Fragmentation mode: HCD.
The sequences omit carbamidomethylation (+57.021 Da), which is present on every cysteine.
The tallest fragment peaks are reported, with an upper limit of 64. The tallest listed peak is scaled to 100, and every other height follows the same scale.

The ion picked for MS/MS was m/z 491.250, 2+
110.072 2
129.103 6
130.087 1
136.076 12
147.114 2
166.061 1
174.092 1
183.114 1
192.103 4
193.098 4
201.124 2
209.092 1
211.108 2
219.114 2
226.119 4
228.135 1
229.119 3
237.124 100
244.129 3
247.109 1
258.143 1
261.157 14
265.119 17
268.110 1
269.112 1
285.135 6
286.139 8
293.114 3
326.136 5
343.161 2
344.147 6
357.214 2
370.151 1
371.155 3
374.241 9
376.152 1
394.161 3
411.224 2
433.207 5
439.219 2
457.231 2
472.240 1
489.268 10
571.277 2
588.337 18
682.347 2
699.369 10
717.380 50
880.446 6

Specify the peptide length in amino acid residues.
8 residues in total.

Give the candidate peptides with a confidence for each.
  TYEVDLNK: 0.99

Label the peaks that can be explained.
129.103 = y1-H2O, 130.087 = y1-NH3, 136.076 = Imm-Y, 147.114 = y1, 201.124 = internal-EV-CO, 211.108 = internal-EV-H2O, 228.135 = internal-LN, 229.119 = internal-EV, 237.124 = a2, 244.129 = y2-NH3, 247.109 = b2-H2O, 261.157 = y2, 265.119 = b2, 293.114 = internal-YE, 326.136 = internal-EVD-H2O, 343.161 = internal-DLN, 344.147 = internal-EVD, 357.214 = y3-NH3, 374.241 = y3, 376.152 = b3-H2O, 394.161 = b3, 457.231 = internal-EVDL, 472.240 = y4-NH3, 489.268 = y4, 588.337 = y5, 699.369 = y6-H2O, 717.380 = y6, 880.446 = y7